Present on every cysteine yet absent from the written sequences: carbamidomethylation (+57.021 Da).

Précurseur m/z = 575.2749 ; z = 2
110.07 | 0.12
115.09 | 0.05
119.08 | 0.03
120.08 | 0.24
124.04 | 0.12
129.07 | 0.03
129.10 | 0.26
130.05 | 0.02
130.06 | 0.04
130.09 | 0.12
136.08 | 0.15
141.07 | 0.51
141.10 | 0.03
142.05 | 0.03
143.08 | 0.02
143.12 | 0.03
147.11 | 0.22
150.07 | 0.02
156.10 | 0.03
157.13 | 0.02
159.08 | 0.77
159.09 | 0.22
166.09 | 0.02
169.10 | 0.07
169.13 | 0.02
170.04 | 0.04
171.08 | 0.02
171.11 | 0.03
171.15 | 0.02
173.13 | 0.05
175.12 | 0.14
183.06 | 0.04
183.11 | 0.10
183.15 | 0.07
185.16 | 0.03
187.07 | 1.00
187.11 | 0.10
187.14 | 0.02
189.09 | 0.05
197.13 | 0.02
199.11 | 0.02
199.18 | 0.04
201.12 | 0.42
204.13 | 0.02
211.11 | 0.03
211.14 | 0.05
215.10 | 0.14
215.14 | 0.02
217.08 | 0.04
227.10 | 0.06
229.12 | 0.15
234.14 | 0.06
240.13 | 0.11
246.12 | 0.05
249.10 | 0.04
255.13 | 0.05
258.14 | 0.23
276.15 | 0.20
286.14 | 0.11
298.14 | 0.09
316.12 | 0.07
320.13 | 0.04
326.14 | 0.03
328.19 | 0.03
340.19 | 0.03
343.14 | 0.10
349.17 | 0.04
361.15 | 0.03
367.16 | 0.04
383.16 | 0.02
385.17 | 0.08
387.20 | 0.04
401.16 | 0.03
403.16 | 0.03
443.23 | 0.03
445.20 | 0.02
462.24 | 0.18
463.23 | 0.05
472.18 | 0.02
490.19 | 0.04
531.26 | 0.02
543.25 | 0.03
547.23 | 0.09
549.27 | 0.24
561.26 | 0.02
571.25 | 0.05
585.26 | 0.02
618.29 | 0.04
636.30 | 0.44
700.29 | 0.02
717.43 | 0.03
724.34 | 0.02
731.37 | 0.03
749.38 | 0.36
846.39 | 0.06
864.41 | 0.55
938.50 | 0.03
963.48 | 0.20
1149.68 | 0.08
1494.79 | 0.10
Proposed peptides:
1. GEVDLSSWEK, 0.99
PTMs: none
Formula: C50H76N12O19
Error: +0.2 ppm
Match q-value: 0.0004
Precursor neutral mass: 1148.535 Da
Order not fixed by the main ion series: G1-E2
Annotation:
m/z 129.10: y1-H2O
m/z 130.09: y1-NH3
m/z 147.11: y1
m/z 159.08: a2
m/z 159.09: immonium W
m/z 173.13: internal-LS-CO
m/z 183.11: internal-LS-H2O
m/z 187.07: b2
m/z 187.11: internal-VD-CO
m/z 201.12: internal-LS
m/z 211.11: internal-EV-H2O
m/z 215.10: internal-VD
m/z 229.12: internal-EV
m/z 258.14: a3
m/z 276.15: y2
m/z 286.14: b3
m/z 328.19: internal-VDL
m/z 343.14: internal-SSW-H2O
m/z 361.15: internal-SSW
m/z 383.16: b4-H2O
m/z 401.16: b4
m/z 403.16: internal-SWE
m/z 445.20: y3-NH3
m/z 462.24: y3
m/z 490.19: internal-SSWE
m/z 531.26: y4-H2O
m/z 549.27: y4
m/z 618.29: y5-H2O
m/z 636.30: y5
m/z 731.37: y6-H2O
m/z 749.38: y6
m/z 846.39: y7-H2O
m/z 864.41: y7
m/z 963.48: y8

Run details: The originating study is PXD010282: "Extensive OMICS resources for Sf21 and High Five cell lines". Species listed for the study: Spodoptera frugiperda and Trichoplusia ni. Cell pellets lysed by sonication in RapiGest, reduced/alkylated, TCA precipitated, LysC/trypsin digested, HLB desalted, offline high-pH RP fractionation into 10 pooled fractions; nanoLC-MS/MS DDA HCD on Orbitrap Fusion Lumos. Recorded for this sample: strain: Sf21; material: cells; extract: tryptic peptides, high pH reversed-phase prefractionated; method: MaxQuant Andromeda peak list, HCD FTMS. Digested with trypsin. Fragment m/z values are singly charged equivalents where a charge could be assigned, and as recorded otherwise.